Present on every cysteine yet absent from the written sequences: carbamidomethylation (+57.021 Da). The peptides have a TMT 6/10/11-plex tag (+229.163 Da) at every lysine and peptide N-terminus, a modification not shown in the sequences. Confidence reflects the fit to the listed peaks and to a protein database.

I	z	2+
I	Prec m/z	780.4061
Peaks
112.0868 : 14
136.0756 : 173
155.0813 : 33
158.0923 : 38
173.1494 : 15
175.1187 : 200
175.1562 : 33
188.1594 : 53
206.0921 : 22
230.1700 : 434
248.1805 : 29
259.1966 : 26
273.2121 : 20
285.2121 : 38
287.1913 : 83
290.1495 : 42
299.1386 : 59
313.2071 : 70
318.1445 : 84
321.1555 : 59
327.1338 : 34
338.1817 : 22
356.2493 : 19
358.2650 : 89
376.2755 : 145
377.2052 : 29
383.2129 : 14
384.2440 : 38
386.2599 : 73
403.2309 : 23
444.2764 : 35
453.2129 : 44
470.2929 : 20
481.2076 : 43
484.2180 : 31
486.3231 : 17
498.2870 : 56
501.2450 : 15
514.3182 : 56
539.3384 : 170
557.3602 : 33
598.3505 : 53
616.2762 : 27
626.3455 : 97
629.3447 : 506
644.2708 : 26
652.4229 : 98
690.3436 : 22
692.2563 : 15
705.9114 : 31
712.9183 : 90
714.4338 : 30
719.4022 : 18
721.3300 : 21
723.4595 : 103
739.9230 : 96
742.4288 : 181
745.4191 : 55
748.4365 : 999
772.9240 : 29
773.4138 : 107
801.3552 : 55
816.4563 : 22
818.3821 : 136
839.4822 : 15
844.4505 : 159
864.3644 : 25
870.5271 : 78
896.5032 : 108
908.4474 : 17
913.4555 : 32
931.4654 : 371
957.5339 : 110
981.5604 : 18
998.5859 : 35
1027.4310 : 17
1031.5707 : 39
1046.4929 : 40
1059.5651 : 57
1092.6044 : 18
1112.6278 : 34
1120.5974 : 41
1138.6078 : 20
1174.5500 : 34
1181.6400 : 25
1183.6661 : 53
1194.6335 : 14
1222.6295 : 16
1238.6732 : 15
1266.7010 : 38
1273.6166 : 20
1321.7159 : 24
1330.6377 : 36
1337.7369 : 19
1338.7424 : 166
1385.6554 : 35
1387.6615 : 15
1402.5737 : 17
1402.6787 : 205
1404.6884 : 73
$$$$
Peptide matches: unknown
Measured neutral mass: 1558.798 Da

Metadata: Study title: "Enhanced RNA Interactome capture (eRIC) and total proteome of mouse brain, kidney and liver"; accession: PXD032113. This sample is of Mus musculus origin. Conditions of this sample: strain: C57BL/6J; genotype: wild type. Digestion was done with trypsin. Acquisition instrument: Orbitrap Fusion Lumos.